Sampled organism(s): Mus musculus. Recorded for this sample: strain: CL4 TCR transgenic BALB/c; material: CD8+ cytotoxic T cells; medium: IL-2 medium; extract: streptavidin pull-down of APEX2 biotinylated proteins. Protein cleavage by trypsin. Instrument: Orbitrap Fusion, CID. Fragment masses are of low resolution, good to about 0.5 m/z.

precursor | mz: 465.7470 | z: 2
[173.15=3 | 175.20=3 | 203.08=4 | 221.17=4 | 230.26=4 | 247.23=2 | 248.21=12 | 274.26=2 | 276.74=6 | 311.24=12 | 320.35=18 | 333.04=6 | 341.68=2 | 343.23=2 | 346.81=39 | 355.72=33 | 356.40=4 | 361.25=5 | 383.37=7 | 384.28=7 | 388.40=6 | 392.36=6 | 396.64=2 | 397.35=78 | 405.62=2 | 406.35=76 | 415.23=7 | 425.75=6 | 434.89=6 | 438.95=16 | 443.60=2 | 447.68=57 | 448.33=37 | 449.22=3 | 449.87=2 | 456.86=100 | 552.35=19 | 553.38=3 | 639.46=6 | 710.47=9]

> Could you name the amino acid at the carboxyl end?
That is threonine (T).

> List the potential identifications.
1. [+229.1629]-NAHSATT 95%

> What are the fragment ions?
y2-H2O+	203.08
y2+	221.17
y3-H2O+	274.26
b4-H2O++	311.24
b4++	320.35
b5++	355.72
y4-H2O+	361.25
b2-H2O+	397.35
b6++	406.35
b2+	415.23
precursor-H2O++	456.86
b3+	552.35
b3+ 13C	553.38
b4+	639.46
b5+	710.47